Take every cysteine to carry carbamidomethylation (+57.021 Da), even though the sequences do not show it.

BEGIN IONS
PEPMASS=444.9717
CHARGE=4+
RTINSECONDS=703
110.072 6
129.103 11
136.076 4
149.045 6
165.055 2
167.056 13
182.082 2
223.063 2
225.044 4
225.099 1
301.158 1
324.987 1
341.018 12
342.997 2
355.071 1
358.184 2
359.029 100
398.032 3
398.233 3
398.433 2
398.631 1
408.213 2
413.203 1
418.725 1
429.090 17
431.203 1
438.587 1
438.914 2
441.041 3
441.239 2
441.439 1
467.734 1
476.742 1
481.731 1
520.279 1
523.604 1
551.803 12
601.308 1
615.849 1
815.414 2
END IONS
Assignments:
m/z 182.082: y1 +Y
m/z 815.414: y7
m/z 408.213: y7^2+
m/z 476.742: y8^2+ +H
m/z 431.203: y11^3+ +DSH
m/z 358.184: b4
m/z 601.308: b6 +KD
m/z 413.203: b8^2+ +SH
m/z 481.731: b9^2+ +H
m/z 467.734: y8-H2O^2+
m/z 110.072: immonium H
m/z 136.076: immonium Y
Best hit: RGSGKDSHHPARTAHY
Match confidence: 90%
Modified residues: none
Calculated monoisotopic mass: 1775.8564 Da
Intensity explained: 11%
Cleavages seen: 6 of 15
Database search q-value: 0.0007
Protein: Myelin basic protein (MBP, P02686)
Residues: 188-203
Protein's organism: Homo sapiens
Precursor neutral mass: 1775.858 Da
Specificity: one end was not made by the enzyme

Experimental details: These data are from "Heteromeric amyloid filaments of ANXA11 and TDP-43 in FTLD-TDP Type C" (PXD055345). Sample organism: Homo sapiens. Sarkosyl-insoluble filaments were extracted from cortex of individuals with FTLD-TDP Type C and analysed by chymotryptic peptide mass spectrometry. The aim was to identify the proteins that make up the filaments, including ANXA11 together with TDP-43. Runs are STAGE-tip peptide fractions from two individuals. Sample conditions: material: prefrontal cortex, sarkosyl-insoluble filament extract; clinical group: FTLD-TDP type C; extract: sarkosyl-insoluble, chymotrypsin digest; fraction: 5. Digestion was done with chymotrypsin. MS2 spectra: HCD, acquired on Q Exactive Plus.